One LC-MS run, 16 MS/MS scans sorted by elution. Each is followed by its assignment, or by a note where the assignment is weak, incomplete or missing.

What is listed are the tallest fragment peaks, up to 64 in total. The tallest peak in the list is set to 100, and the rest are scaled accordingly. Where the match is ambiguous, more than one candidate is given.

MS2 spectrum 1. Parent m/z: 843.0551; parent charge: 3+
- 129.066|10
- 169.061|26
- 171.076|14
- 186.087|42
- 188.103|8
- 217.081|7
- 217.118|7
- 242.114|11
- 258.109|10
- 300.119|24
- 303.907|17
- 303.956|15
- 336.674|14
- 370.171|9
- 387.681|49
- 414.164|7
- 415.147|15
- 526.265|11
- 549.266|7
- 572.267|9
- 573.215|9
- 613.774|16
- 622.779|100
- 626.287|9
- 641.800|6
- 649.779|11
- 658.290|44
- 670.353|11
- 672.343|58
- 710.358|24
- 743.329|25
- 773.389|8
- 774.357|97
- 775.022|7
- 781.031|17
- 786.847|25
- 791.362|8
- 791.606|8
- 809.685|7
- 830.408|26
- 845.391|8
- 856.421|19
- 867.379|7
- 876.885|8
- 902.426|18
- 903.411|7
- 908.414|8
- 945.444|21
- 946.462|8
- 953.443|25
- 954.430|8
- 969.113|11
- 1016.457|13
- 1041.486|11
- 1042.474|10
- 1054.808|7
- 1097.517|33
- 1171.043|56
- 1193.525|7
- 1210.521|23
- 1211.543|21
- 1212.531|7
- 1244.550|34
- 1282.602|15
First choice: not identified

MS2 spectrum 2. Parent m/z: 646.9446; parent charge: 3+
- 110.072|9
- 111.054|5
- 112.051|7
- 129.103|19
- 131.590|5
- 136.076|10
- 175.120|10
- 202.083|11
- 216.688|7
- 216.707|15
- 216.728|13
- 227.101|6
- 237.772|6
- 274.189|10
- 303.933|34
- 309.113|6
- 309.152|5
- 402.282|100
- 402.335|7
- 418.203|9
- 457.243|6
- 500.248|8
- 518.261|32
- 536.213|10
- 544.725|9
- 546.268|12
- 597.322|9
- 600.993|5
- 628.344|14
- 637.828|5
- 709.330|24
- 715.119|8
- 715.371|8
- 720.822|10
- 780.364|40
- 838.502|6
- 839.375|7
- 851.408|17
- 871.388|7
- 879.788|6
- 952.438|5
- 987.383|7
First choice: KNN[+0.9840]GGNGDDNTAAYQNER (35%); KNNGGN[+0.9840]GDDNTAAYQNER (35%); KN[+0.9840]NGGNGDDNTAAYQNER (10%); KNNGGNGDDN[+0.9840]TAAYQNER (5%)
Fragment annotation, assuming the first: y1+ 175.12; y3+ 418.20; y4+ 546.27; y5+ 709.33; y6+ 780.36; y7+ 851.41; y8+ 952.44; b10+ 987.38; b11++ 544.73; b11-NH3++ 536.21; immonium Y 136.08

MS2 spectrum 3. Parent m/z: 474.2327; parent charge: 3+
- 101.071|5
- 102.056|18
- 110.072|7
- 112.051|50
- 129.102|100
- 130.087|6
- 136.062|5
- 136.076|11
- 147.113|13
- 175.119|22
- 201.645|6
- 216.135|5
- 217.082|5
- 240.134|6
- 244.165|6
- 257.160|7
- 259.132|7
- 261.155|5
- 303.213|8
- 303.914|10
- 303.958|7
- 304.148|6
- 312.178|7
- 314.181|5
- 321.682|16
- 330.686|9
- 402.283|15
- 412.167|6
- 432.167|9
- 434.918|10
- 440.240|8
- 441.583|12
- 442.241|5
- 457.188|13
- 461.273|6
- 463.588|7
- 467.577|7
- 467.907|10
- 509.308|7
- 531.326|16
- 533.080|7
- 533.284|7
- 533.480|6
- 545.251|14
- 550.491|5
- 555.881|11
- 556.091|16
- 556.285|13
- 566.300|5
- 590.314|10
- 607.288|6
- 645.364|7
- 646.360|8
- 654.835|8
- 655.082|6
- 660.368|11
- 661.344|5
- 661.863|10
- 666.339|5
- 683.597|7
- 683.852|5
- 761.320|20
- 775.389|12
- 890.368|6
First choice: EN[+0.9840]RSLC[+57.0215]EEVKR (90%)
Molecular formula: C56H97N19O22S; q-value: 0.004; Source protein: Desmoplakin (Dsp, E9Q557); Protein's organism: Mus musculus
Fragment annotation: y1+ 175.12; y2+ 303.21; y3+ 402.28; y3++ 201.65; y4+ 531.33; y5+ 660.37; y5++ 330.69; b6+ 761.32; b7+ 890.37; y4-H2O++ 257.16; y5-H2O++ 321.68; a1+ 102.06; a2+ 217.08

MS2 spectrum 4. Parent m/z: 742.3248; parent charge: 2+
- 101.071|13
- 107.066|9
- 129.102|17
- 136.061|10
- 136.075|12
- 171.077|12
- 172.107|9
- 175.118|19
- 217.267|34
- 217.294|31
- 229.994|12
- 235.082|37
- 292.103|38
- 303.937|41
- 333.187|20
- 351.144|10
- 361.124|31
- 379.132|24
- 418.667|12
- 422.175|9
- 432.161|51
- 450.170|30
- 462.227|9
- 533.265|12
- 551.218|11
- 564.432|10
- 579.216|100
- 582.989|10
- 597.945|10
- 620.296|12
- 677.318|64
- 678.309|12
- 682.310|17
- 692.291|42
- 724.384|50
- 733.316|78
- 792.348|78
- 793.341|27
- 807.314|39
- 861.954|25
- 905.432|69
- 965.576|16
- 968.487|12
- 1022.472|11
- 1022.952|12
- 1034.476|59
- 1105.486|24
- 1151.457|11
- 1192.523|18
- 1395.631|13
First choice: HN[-17.0265]GSAELDGSAESAR (70%)
Fragment annotation: y1+ 175.12; y3+ 333.19; y4+ 462.23; y5+ 533.27; y6+ 620.30; y7+ 677.32; y8+ 792.35; y9+ 905.43; y10+ 1034.48; y12+ 1192.52; b2+ 235.08; b3+ 292.10; b4+ 379.13; b5+ 450.17; b6+ 579.22; b7+ 692.29; b8+ 807.31; b12+ 1151.46; b4-H2O+ 361.12; b5-H2O+ 432.16; a5+ 422.18; a6+ 551.22; parent-H2O++ 733.32

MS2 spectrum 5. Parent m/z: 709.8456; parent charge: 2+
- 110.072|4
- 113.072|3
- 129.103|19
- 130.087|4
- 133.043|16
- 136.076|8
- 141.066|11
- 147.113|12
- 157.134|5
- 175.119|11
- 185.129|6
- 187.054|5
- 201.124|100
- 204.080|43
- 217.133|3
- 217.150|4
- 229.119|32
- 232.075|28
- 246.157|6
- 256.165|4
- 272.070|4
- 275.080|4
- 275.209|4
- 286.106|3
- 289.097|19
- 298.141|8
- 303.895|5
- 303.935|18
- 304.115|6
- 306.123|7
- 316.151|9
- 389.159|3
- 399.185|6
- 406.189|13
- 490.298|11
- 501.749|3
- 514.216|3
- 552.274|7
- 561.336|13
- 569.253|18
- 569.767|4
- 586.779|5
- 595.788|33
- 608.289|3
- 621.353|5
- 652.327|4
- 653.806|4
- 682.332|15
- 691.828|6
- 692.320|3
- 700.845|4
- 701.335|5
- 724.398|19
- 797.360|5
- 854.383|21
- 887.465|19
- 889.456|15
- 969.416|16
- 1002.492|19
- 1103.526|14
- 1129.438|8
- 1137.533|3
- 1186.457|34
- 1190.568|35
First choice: DISTN[+0.9840]YYASQKK (99%)
Molecular formula: C62H95N15O23; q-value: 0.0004; Source protein: Endoplasmin (Hsp90b1, P08113); Protein's organism: Mus musculus
Fragment annotation: y1+ 147.11; y2+ 275.21; y4+ 490.30; y5+ 561.34; y6+ 724.40; y7+ 887.47; y8+ 1002.49; y8++ 501.75; y9+ 1103.53; y9++ 552.27; y10+ 1190.57; y10++ 595.79; y11++ 652.33; b2+ 229.12; b3+ 316.15; y1-H2O+ 129.10; y1-NH3+ 130.09; y10-H2O++ 586.78; b3-H2O+ 298.14; b4-H2O+ 399.19; b5-H2O+ 514.22; a2+ 201.12; parent-H2O++ 700.85; parent-NH3++ 701.34; int STN[+0.9840]-H2O 286.11; int STN[+0.9840] 304.12; immonium Y 136.08

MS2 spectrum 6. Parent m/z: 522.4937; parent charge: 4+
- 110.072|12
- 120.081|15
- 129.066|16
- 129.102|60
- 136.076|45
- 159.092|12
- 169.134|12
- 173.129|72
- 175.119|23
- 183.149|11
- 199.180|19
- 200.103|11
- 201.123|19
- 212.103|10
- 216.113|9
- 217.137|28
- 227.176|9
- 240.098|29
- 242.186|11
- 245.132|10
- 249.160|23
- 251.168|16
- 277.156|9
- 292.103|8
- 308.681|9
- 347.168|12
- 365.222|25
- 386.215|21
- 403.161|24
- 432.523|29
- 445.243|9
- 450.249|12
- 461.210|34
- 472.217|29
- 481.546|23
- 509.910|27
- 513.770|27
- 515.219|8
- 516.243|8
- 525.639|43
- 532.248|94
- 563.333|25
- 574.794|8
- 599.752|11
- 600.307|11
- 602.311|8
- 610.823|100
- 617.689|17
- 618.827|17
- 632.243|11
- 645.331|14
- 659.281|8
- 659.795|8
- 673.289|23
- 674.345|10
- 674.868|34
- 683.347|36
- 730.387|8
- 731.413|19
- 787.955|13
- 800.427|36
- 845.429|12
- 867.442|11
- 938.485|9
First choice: HN[-17.0265]GPENWHKDFPIANGDR (50%); HNGPEN[-17.0265]WHKDFPIANGDR (20%)
Fragment annotation, assuming the first: y1+ 175.12; y3+ 347.17; y4+ 461.21; y5+ 532.25; y6+ 645.33; b3+ 292.10; b6+ 632.24; b10++ 599.75; b11++ 673.29; b12+++ 481.55; y5-NH3+ 515.22; immonium H 110.07; immonium F 120.08; immonium W 159.09

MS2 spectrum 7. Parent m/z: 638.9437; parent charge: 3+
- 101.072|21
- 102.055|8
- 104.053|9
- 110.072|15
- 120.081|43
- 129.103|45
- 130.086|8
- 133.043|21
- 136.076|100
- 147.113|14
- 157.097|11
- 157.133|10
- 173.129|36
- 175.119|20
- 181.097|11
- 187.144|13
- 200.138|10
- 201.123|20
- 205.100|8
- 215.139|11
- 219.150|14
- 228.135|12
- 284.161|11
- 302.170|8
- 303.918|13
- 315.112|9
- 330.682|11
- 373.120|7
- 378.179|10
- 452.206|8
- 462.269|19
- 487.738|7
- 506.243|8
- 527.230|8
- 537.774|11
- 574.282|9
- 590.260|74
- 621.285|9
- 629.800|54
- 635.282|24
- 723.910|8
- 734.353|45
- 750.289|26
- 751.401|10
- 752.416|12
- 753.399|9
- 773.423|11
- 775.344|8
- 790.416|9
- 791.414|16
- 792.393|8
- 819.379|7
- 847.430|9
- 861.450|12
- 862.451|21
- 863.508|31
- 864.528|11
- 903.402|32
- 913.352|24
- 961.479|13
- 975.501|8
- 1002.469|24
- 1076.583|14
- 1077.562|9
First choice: FVFHN[+0.9840]EQVYC[+57.0215]PDC[+57.0215]AK (90%)
Molecular formula: C85H119N21O26S2; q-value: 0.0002; Source protein: Four and a half LIM domains protein 1 (Fhl1, P97447); Protein's organism: Mus musculus
Fragment annotation: y1+ 147.11; y3+ 378.18; y5+ 590.26; y6+ 750.29; y7+ 913.35; b6+ 775.34; b7+ 903.40; b7++ 452.21; b8+ 1002.47; y1-H2O+ 129.10; y1-NH3+ 130.09; y2-H2O+ 200.14; y2-NH3+ 201.12; a2+ 219.15; int C[+57.0215]PD 373.12; immonium Q 101.07; immonium E 102.06; immonium H 110.07; immonium F 120.08; immonium C(cam) 133.04; immonium Y 136.08

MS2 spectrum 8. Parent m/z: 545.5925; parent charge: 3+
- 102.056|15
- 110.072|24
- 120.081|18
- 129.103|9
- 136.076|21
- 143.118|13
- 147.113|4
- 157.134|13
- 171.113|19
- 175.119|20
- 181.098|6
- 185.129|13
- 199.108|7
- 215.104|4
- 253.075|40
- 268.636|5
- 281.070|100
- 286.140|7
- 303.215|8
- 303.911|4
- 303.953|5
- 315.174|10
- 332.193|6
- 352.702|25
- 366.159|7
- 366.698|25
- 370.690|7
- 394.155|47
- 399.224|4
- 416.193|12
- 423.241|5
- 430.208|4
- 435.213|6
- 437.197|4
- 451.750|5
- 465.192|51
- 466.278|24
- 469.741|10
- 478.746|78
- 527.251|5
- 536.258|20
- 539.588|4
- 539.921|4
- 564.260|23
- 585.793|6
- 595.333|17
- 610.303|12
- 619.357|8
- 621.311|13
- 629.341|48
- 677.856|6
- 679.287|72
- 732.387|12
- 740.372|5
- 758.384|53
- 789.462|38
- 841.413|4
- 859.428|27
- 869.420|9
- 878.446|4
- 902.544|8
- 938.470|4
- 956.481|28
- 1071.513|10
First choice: C[+39.9949]HLAVDPTEYYKR (75%)
Fragment annotation: y1+ 175.12; y2+ 303.22; y3+ 466.28; y4+ 629.34; y4++ 315.17; y5+ 758.38; y6+ 859.43; y7+ 956.48; y7++ 478.75; y8+ 1071.51; y8++ 536.26; y9++ 585.79; y10++ 621.31; y11++ 677.86; b2+ 281.07; b3+ 394.16; b4+ 465.19; b5+ 564.26; b6+ 679.29; y5-H2O+ 740.37; y5-H2O++ 370.69; y7-H2O+ 938.47; y7-H2O++ 469.74; y8-H2O++ 527.25; a2+ 253.08; a3+ 366.16; a4+ 437.20; parent-H2O+++ 539.59; parent-NH3+++ 539.92; int AV-CO 143.12; int LA-CO 157.13; int AV 171.11; int PT-H2O 181.10; int LA 185.13; int PT 199.11; int VD 215.10; int AVD 286.14; int LAVD 399.22; immonium E 102.06; immonium H 110.07; immonium Y 136.08

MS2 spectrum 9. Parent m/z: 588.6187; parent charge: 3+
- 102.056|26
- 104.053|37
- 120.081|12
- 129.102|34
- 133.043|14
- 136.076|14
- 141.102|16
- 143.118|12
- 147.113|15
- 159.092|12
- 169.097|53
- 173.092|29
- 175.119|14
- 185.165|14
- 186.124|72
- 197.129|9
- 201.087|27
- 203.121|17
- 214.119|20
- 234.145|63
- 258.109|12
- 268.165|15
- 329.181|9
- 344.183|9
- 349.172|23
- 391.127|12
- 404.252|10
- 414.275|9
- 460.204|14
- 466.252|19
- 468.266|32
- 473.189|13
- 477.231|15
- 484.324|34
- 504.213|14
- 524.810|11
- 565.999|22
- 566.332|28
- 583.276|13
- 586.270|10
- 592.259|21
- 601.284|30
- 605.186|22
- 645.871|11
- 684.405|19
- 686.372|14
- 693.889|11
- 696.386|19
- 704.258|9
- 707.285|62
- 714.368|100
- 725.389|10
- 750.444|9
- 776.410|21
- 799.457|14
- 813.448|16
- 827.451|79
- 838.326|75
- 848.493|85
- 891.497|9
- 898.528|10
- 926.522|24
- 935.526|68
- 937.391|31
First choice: KLEDDILVMDDQN[+0.9840]SK (99%)
Molecular formula: C73H122N18O30S; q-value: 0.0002; Source protein: Myosin-11 (Myh11, O08638); Protein's organism: Mus musculus
Fragment annotation: y1+ 147.11; y2+ 234.15; y3+ 349.17; y4+ 477.23; y5+ 592.26; y6+ 707.29; y7+ 838.33; y8+ 937.39; b5+ 601.28; b6+ 714.37; b7+ 827.45; b8+ 926.52; y1-H2O+ 129.10; y4-NH3+ 460.20; b5-H2O+ 583.28; a6+ 686.37; a7+ 799.46; a8+ 898.53; int LEDD 473.19; immonium E 102.06; immonium M 104.05

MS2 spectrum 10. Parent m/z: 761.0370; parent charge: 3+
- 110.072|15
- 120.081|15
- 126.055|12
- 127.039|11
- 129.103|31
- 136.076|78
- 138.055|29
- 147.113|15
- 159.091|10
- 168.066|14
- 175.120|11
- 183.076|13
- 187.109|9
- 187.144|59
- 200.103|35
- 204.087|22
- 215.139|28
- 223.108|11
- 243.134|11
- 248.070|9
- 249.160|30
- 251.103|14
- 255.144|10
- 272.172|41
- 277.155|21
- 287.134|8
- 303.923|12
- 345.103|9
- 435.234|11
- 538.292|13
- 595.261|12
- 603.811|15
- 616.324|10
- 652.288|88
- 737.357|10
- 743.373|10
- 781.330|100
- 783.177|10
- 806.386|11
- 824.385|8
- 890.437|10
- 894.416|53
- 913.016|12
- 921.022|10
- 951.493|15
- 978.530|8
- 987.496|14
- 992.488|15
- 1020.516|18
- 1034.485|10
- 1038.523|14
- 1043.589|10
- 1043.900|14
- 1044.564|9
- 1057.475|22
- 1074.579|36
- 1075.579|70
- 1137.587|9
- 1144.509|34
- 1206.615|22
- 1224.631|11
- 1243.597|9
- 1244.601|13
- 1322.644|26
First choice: TLN[+0.9840]GIHSNISVSYLEGC[+57.0215]YPR (75%); TLNGIHSN[+0.9840]ISVSYLEGC[+57.0215]YPR (15%)
Source protein: Mucin-2 (Muc2, Q80Z19); Protein's organism: Mus musculus
Fragment annotation, assuming the first: y1+ 175.12; y2+ 272.17; y3+ 435.23; y4+ 595.26; y5+ 652.29; y6+ 781.33; y7+ 894.42; y8+ 1057.48; y9+ 1144.51; y10+ 1243.60; b2+ 215.14; b9+ 951.49; b10+ 1038.52; b11+ 1137.59; b12+ 1224.63; y2-NH3+ 255.14; b10-H2O+ 1020.52; b12-H2O+ 1206.62; b12-H2O++ 603.81; a2+ 187.14; int SV 187.11; int SY-CO 223.11; int LE 243.13; int YL-CO 249.16; int SY 251.10; int YL 277.16; immonium H 110.07; immonium Y 136.08; y10+ iso1 1244.60

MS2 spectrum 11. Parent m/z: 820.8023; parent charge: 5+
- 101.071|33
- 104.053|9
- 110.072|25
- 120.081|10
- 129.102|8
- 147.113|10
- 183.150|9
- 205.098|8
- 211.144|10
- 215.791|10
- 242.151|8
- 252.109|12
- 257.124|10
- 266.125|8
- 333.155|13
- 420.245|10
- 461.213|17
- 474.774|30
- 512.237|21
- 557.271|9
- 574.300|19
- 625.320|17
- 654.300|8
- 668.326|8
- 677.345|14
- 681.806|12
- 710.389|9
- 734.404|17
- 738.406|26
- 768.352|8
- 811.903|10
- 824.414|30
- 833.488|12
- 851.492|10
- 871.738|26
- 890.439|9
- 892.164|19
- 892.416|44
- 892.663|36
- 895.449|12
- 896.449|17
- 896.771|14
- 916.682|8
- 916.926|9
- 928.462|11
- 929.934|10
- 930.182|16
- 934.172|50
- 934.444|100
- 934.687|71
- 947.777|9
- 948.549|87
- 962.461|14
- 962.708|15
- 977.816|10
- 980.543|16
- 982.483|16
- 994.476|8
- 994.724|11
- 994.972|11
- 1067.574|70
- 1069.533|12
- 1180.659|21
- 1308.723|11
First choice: HQLLEADISAHEDRLKDLN[-17.0265]SQADSLM[+15.9949]TSSAFDTSQVK (20%); HQLLEADISAHEDRLKDLNSQ[-17.0265]ADSLM[+15.9949]TSSAFDTSQVK (10%)
Fragment annotation, assuming the first: y1+ 147.11; y6+ 677.35; y7+ 824.41; y8+ 895.45; y9+ 982.48; y10+ 1069.53; y26+++ 962.46; b2+ 266.13; b25+++ 928.46; y1-H2O+ 129.10; immonium Q 101.07; immonium M 104.05; immonium H 110.07; immonium F 120.08

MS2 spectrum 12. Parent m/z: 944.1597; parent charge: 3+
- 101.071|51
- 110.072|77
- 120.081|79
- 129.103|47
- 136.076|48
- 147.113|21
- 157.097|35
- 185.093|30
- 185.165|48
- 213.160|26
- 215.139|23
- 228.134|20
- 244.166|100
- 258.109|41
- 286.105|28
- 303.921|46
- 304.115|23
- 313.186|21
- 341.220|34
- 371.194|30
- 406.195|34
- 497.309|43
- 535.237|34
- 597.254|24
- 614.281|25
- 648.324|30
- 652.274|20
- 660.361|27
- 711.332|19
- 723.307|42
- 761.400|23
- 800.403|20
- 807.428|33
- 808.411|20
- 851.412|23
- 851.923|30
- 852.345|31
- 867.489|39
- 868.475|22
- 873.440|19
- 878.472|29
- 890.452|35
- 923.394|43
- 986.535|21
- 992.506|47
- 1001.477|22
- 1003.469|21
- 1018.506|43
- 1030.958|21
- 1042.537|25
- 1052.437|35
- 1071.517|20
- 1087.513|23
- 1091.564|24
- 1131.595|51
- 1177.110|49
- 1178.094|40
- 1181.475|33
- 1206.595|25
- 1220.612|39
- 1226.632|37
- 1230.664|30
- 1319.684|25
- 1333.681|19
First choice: QELNEPPKQSTSFLVLQEILESDGK via the M+1 peak (99%)
Molecular formula: C124H201N31O44; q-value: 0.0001; Source protein: PDZ and LIM domain protein 1 (Pdlim1, O70400); Protein's organism: Mus musculus
Fragment annotation: y1+ 147.11; y4+ 406.20; y5+ 535.24; y6+ 648.32; y7+ 761.40; y8+ 890.45; y9+ 1018.51; y10+ 1131.60; y11+ 1230.66; b2+ 258.11; b3+ 371.19; b5+ 614.28; b6+ 711.33; b14++ 800.40; b19++ 1091.56; y1-H2O+ 129.10; y9-NH3+ 1001.48; b5-NH3+ 597.25; b24-NH3++ 1333.68; a1+ 101.07; int VLQ 341.22; immonium F 120.08

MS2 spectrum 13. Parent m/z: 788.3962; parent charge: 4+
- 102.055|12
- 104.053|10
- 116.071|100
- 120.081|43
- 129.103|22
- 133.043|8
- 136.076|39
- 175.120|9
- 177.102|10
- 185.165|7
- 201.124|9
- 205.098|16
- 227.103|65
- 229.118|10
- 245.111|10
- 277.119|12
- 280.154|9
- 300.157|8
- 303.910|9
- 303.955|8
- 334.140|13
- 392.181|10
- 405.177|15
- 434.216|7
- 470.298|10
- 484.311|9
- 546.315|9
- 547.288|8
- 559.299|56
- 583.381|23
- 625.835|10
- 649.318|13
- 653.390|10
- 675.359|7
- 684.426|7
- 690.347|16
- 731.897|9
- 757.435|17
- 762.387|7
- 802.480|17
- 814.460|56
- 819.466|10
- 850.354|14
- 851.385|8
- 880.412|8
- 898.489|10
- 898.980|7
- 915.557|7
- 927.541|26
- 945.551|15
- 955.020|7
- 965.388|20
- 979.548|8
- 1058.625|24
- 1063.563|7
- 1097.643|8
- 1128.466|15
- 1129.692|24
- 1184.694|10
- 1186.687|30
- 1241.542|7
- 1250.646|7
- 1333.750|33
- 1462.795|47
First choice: QQWRPVLMAVTEKDLLLYDC[+57.0215]MPWTR via the M+1 peak (70%); QQ[+0.9840]WRPVLMAVTEKDLLLYDC[+57.0215]MPWTR (5%)
Fragment annotation, assuming the first: y1+ 175.12; y4+ 559.30; y4++ 280.15; y5+ 690.35; y6+ 850.35; y7+ 965.39; y8+ 1128.47; y9+ 1241.54; b4++ 300.16; b15++ 898.49; b16++ 955.02; b9-NH3++ 547.29; int LYD 392.18; int KDLL 470.30; immonium E 102.06; immonium M 104.05; immonium C(cam) 133.04; immonium Y 136.08

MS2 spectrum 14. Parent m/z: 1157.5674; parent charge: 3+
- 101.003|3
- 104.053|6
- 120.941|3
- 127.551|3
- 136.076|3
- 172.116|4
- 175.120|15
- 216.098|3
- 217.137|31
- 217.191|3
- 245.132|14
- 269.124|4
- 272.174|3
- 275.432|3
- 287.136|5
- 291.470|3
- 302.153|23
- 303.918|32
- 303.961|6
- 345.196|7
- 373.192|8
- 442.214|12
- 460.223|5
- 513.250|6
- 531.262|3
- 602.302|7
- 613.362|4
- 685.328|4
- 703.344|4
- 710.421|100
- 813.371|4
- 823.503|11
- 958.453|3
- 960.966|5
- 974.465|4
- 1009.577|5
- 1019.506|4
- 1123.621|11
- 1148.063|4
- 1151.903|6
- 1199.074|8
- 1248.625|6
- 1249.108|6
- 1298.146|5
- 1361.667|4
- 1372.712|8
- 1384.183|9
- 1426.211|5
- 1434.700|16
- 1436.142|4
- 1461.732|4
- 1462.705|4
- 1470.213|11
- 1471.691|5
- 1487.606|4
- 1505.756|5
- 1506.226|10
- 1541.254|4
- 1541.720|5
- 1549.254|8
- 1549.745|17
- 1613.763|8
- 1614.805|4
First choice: MLGASAATGDVVTFLDSHC[+57.0215]EANVNWLPPLLDR via the M+1 peak (99%)
Molecular formula: C152H237N41O48S2; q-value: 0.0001; Source protein: Polypeptide N-acetylgalactosaminyltransferase 10 (Galnt10, Q6P9S7); Protein's organism: Mus musculus
Fragment annotation: y1+ 175.12; y5+ 613.36; y6+ 710.42; y7+ 823.50; y8+ 1009.58; y9+ 1123.62; y16++ 960.97; y20++ 1199.07; y21++ 1248.63; y22++ 1298.15; y24++ 1384.18; y25++ 1434.70; y26++ 1470.21; y27++ 1505.76; y28++ 1549.25; b2+ 245.13; b3+ 302.15; b4+ 373.19; b5+ 460.22; b6+ 531.26; b7+ 602.30; b8+ 703.34; b11+ 974.47; b16+ 1549.75; y25-NH3++ 1426.21; y26-NH3++ 1461.73; b5-H2O+ 442.21; b6-H2O+ 513.25; b8-H2O+ 685.33; b19-H2O++ 958.45; a2+ 217.14; a4+ 345.20; int GAS 216.10; int GASA 287.14; immonium M 104.05

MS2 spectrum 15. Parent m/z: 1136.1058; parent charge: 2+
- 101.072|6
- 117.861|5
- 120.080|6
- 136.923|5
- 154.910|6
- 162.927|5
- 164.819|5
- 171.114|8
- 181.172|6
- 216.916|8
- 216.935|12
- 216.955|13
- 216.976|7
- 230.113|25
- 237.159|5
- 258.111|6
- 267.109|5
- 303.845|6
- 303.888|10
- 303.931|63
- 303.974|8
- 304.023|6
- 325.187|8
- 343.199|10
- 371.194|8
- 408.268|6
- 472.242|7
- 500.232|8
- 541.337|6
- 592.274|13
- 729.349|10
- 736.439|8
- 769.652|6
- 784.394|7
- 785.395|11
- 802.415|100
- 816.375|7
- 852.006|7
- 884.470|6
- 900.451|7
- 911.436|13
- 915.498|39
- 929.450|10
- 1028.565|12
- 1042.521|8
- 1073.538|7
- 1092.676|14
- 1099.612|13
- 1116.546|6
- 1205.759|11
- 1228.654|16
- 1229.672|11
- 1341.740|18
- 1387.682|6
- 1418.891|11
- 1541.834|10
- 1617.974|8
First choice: TQLEQESIIEALLPLNMEAK via the M+1 peak (99%)
Molecular formula: C99H168N24O34S; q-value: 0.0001; Source protein: Ras-responsive element-binding protein 1 (Rreb1, Q3UH06); Protein's organism: Mus musculus
Fragment annotation: y5+ 592.27; y7+ 802.42; y8+ 915.50; y9+ 1028.57; y10+ 1099.61; y11+ 1228.65; y12+ 1341.74; y14+ 1541.83; b2+ 230.11; b3+ 343.20; b4+ 472.24; b6+ 729.35; b7+ 816.38; b8+ 929.45; b9+ 1042.52; y7-H2O+ 784.39; y7-NH3+ 785.40; b3-H2O+ 325.19; b8-H2O+ 911.44; int QLE 371.19; int LEQE 500.23

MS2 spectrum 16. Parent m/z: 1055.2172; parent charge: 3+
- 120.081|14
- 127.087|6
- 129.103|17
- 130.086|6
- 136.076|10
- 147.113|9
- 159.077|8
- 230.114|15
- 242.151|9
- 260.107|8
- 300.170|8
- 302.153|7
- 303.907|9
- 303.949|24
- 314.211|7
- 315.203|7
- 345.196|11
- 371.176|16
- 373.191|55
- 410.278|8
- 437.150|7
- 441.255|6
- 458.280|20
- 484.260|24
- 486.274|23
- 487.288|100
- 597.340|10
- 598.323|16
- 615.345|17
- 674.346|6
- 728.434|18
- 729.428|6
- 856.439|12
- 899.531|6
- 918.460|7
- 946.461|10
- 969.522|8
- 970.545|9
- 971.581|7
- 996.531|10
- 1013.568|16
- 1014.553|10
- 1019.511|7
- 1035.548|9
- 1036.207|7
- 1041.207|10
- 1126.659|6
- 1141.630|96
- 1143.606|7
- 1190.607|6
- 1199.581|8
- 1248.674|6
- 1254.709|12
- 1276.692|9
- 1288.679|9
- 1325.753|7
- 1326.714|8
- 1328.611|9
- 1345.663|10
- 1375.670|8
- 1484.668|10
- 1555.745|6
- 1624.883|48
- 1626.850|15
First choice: IGNNFMDGLKDGIILC[+57.0215]EFINK[+43.0058]LQPGSVK (40%)
Fragment annotation: y1+ 147.11; y5+ 487.29; y6+ 615.35; y7+ 728.43; y8+ 899.53; y9+ 1013.57; y10+ 1126.66; b13+ 1375.67; b18++ 1019.51; y1-H2O+ 129.10; y1-NH3+ 130.09; y3-H2O+ 315.20; y6-H2O+ 597.34; y6-NH3+ 598.32; y9-NH3+ 996.53; int C[+57.0215]EF 437.15; immonium F 120.08

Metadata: This sample is of Mus musculus origin. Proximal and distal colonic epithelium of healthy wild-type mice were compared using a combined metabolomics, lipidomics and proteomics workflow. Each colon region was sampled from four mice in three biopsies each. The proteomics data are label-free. Sample conditions: genotype: wild type; health: healthy. Digest: trypsin. How were the spectra acquired? On Q Exactive HF-X, using HCD.